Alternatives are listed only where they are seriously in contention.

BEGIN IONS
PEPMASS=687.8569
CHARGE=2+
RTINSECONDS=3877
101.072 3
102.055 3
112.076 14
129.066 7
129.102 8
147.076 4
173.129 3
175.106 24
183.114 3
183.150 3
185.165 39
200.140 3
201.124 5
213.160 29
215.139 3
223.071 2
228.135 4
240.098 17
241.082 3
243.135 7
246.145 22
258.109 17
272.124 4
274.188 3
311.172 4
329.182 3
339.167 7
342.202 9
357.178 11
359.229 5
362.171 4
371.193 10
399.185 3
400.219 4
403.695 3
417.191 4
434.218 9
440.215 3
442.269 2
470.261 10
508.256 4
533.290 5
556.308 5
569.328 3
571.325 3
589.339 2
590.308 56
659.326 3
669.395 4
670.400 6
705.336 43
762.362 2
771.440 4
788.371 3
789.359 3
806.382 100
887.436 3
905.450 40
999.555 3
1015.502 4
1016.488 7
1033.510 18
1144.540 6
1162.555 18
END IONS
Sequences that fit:
- VLEQVTN[Deamidated]GVC[Carbamidomethyl]VR: 0.99
Modified residues: deamidation on N7 and carbamidomethylation on C10
Error: +1.4 ppm
Share of listed intensity explained: 80%
Bonds covered: 9 of 11
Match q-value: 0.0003
Protein match: Aspartate carbamoyltransferase (pyrB, A0AAI8QHR6)
Protein positions: 280-291
Protein's organism: Helicobacter cinaedi
Neutral mass: 1373.699 Da
Order taken from the database: V1-L2, V11-R12
Peak identities: 101.072 = imm(Q), 102.055 = imm(E), 173.129 = internal-VT-CO, 183.114 = internal-VT-H2O, 185.165 = a2, 200.140 = internal-QV-CO, 201.124 = internal-VT, 213.160 = b2, 215.139 = internal-LE-CO, 228.135 = internal-QV, 240.098 = internal-EQ-H2O, 243.135 = internal-LE, 258.109 = internal-EQ, 272.124 = internal-N[Deamidated]GV, 274.188 = y2, 311.172 = internal-QVT-H2O, 329.182 = internal-QVT, 339.167 = internal-EQV-H2O, 342.202 = b3, 357.178 = internal-EQV, 371.193 = internal-LEQ, 403.695 = y7^2, 417.191 = y3-NH3, 434.218 = y3, 442.269 = a4, 470.261 = b4, 508.256 = y9-H2O^2, 533.290 = y4, 569.328 = b5, 590.308 = y5, 705.336 = y6, 788.371 = y7-H2O, 789.359 = y7-NH3, 806.382 = y7, 887.436 = y8-H2O, 905.450 = y8, 1015.502 = y9-H2O, 1016.488 = y9-NH3, 1033.510 = y9, 1144.540 = y10-H2O, 1162.555 = y10

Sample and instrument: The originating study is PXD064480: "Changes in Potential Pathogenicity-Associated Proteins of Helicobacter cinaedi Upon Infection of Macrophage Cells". The material is from Helicobacter cinaedi CCUG 18818 = ATCC BAA-847. Sample conditions: strain: ATCC BAA-847. The proteins were cleaved with trypsin. Tandem mass spectra were obtained on Q Exactive HF.